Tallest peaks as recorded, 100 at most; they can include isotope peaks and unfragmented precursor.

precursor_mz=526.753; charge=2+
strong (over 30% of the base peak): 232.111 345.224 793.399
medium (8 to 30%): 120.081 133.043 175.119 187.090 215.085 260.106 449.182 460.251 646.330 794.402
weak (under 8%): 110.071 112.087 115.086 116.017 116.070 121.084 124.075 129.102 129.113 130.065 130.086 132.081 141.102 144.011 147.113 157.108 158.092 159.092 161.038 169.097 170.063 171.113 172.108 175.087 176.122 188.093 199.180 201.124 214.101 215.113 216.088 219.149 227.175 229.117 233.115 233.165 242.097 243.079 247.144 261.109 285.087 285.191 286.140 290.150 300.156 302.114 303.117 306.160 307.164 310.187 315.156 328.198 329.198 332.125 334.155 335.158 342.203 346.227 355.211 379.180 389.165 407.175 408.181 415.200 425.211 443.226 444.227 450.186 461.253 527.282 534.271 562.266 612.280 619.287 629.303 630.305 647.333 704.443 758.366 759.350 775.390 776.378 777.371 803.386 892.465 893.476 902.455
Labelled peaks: 175.119 = y1+; 345.224 = y3+; 460.251 = y4+; 646.330 = y5+; 793.399 = y6+; 892.465 = y7+; 260.106 = b2+; 407.175 = b3+; 157.108 = y1-H2O+; 158.092 = y1-NH3+; 215.113 = y2-NH3+; 328.198 = y3-NH3+; 443.226 = y4-NH3+; 629.303 = y5-NH3+; 315.156 = y5-NH3++; 775.390 = y6-H2O+; 776.378 = y6-NH3+; 242.097 = b2-H2O+; 389.165 = b3-H2O+; 133.043 = a1+; 232.111 = a2+; 379.180 = a3+; 171.113 = internal LG; 201.124 = internal DL-CO; 219.149 = internal VF-CO; 229.117 = internal DL; 247.144 = internal VF; 286.140 = internal DLG; 302.114 = internal WD; 306.160 = internal FW-CO; 334.155 = internal FW; 415.200 = internal WDL; 449.182 = internal FWD; 562.266 = internal FWDL; 112.087 = immonium R-NH3; 120.081 = immonium F; 129.113 = immonium R; 159.092 = immonium W; 121.084 = immonium F M+1; 176.122 = y1+ M+1; 233.115 = a2+ M+1; 261.109 = b2+ M+1; 303.117 = internal WD M+1; 307.164 = internal FW-CO M+1; 329.198 = y3-NH3+ M+1; 335.158 = internal FW M+1; 346.227 = y3+ M+1; 408.181 = b3+ M+1; 444.227 = y4-NH3+ M+1; 450.186 = internal FWD M+1; 461.253 = y4+ M+1; 630.305 = y5-NH3+ M+1; 647.333 = y5+ M+1; 794.402 = y6+ M+1; 893.476 = y7+ M+1
Assignment: C[Carbamidomethyl]VFWDLGR
Reliability: 0.99
Modifications: carbamidomethylation on C1
Formula: C48H69N13O12S
Theoretical neutral mass: 1051.4909 Da
Share of listed intensity explained: 85%
Backbone bonds with an ion: 6 of 7
Measured neutral mass: 1051.491 Da
Order not shown by the fragments: L6-G7

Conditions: Sample conditions: run type: standard. The data were collected using HCD fragmentation. The sample consists of synthetic peptides.